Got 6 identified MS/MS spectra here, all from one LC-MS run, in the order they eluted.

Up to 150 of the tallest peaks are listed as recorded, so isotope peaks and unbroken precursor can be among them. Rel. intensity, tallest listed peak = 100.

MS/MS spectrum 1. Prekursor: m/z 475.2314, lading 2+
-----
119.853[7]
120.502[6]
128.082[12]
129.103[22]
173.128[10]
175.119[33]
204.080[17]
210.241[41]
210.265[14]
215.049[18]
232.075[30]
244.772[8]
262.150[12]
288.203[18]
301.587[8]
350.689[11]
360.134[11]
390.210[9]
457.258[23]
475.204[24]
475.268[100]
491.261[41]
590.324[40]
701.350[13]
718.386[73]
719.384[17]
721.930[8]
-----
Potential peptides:
1) AC(+57.02)QVTQSR	99%
Peak annotations: 175.119 = y(1), 262.150 = y(2), 390.210 = y(3), 491.261 = y(4), 590.324 = y(5), 718.386 = y(6), 232.075 = b(2), 360.134 = b(3), 701.350 = y(6)-NH3, 350.689 = y(6)-H2O++, 204.080 = a(2), 719.384 = y(6) iso1

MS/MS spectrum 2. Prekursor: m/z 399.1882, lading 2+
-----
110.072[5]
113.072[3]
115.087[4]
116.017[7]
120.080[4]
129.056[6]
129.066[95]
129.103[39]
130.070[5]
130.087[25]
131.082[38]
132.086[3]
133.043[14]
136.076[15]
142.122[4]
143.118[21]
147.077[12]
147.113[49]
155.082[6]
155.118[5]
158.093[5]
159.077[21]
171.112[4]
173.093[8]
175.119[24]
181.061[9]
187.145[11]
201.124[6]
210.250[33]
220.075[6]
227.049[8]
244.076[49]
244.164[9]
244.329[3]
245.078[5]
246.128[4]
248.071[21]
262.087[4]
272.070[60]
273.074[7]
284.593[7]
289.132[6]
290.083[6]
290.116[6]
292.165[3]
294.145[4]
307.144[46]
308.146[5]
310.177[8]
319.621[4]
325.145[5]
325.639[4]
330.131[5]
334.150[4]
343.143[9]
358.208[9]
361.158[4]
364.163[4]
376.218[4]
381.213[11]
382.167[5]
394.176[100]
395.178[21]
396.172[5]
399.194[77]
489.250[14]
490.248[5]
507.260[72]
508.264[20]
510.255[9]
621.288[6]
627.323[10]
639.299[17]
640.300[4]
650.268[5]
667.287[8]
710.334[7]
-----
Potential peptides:
1) SAEEAYK	99%
Peak annotations: 147.113 = y(1), 310.177 = y(2), 381.213 = y(3), 510.255 = y(4), 639.299 = y(5), 710.334 = y(6), 159.077 = b(2), 129.103 = y(1)-H2O, 130.087 = y(1)-NH3, 292.165 = y(2)-H2O, 621.288 = y(5)-H2O, 131.082 = a(2), 136.076 = imm(Y), 132.086 = a(2) iso1, 640.300 = y(5) iso1

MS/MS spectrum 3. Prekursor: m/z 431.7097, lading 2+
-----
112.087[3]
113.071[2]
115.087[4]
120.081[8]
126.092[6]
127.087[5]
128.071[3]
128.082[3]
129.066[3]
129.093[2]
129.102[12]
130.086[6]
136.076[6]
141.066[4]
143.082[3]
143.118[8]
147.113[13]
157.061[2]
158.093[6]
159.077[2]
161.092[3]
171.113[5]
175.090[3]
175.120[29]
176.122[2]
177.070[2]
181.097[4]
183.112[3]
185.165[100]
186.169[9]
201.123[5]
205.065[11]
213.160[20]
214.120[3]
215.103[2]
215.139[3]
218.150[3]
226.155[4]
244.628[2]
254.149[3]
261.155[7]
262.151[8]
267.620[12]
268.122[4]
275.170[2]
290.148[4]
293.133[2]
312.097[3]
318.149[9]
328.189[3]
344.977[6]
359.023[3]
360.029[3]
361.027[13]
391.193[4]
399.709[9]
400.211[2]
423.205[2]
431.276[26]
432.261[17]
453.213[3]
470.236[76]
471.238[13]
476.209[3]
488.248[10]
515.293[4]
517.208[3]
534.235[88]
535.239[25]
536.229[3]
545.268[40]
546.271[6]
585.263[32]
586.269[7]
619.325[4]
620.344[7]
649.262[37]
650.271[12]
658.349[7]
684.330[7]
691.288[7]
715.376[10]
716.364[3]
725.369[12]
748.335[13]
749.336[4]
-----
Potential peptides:
1) M(+15.99)GLGPESR	99%
Peak annotations: 175.120 = y(1), 262.151 = y(2), 391.193 = y(3), 488.248 = y(4), 244.628 = y(4)++, 545.268 = y(5), 658.349 = y(6), 715.376 = y(7), 205.065 = b(2), 318.149 = b(3), 158.093 = y(1)-NH3, 470.236 = y(4)-H2O, 141.066 = b(2)-CH4SO, 254.149 = b(3)-CH4SO, 177.070 = a(2), 399.709 = precursor-CH4SO++, 112.087 = imm(R-NH3), 176.122 = y(1) iso1, 400.211 = precursor-CH4SO++ iso1, 471.238 = y(4)-H2O iso1, 546.271 = y(5) iso1

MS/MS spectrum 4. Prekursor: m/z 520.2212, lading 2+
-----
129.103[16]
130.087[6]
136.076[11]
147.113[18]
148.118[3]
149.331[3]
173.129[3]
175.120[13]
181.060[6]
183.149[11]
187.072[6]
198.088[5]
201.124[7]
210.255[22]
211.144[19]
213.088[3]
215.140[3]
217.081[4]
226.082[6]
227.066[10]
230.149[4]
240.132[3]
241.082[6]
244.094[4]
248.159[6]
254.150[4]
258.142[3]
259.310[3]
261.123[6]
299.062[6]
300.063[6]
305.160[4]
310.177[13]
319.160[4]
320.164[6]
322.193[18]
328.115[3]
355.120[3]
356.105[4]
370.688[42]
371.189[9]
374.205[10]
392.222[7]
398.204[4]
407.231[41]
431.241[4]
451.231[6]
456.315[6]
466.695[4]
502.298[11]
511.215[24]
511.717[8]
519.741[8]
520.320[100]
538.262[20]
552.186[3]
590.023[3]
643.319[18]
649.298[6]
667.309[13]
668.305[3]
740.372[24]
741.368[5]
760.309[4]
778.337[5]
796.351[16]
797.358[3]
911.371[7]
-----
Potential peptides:
1) QDEESEFR	99%
Peak annotations: 175.120 = y(1), 322.193 = y(2), 451.231 = y(3), 538.262 = y(4), 667.309 = y(5), 796.351 = y(6), 911.371 = y(7), 244.094 = b(2), 305.160 = y(2)-NH3, 261.123 = y(4)-NH3++, 649.298 = y(5)-H2O, 778.337 = y(6)-H2O, 226.082 = b(2)-H2O, 227.066 = b(2)-NH3, 356.105 = b(3)-NH3, 511.215 = precursor-H2O++, 511.717 = precursor-H2O++ iso1, 797.358 = y(6) iso1

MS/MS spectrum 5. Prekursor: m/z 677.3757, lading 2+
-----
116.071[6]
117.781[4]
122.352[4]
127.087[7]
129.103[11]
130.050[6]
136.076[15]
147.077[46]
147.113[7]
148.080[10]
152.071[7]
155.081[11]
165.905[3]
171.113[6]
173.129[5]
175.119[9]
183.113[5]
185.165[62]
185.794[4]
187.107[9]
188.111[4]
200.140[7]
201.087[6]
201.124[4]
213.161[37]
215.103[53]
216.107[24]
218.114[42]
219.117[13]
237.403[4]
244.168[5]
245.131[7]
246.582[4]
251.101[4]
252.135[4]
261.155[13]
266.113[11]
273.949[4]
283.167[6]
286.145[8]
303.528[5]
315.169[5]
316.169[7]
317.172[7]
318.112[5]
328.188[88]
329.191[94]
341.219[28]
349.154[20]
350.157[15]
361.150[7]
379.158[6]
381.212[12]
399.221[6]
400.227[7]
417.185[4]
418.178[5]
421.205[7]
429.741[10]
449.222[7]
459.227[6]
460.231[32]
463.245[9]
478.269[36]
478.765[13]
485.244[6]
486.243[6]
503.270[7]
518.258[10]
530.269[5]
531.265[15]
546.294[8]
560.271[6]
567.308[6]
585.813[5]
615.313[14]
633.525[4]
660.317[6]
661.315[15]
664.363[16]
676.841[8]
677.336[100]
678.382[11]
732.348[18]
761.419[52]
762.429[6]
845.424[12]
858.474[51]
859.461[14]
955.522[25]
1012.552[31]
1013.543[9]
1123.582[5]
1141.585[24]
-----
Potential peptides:
1) LVEGPPPPPEPPK	99%
Peak annotations: 147.113 = y(1), 244.168 = y(2), 341.219 = y(3), 567.308 = y(5), 664.363 = y(6), 761.419 = y(7), 381.212 = y(7)++, 858.474 = y(8), 429.741 = y(8)++, 955.522 = y(9), 478.269 = y(9)++, 1012.552 = y(10), 1141.585 = y(11), 213.161 = b(2), 399.221 = b(4), 1013.543 = b(10), 129.103 = y(1)-H2O, 1123.582 = y(11)-H2O, 185.165 = a(2), 252.135 = int GPP, 518.258 = int PPPPE, 615.313 = int PPPPPE, 762.429 = y(7) iso1

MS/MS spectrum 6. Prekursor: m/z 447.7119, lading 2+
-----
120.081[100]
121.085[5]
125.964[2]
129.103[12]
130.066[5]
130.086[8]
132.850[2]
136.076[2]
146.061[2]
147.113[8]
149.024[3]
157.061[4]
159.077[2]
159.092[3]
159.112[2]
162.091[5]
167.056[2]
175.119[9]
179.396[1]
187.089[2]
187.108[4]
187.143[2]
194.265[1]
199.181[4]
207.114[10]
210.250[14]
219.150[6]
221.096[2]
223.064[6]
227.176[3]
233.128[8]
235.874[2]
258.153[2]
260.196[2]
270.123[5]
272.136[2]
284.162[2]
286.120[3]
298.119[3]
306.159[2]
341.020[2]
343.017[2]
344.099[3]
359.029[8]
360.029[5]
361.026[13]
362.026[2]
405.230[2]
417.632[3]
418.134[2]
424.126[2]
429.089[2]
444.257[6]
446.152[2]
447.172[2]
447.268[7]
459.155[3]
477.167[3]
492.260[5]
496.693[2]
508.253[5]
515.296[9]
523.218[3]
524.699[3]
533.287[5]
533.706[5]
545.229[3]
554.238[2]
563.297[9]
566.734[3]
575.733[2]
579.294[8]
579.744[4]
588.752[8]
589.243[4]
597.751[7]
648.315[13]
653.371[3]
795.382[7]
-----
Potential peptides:
1) EWSSVMR	90%
Peak annotations: 175.119 = y(1), 306.159 = y(2), 405.230 = y(3), 492.260 = y(4), 579.294 = y(5), 298.119 = b(2)-H2O, 159.092 = imm(W)

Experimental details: Source species: Homo sapiens. Digestion enzyme: trypsin. Fragmentation: HCD; instrument: LTQ Orbitrap.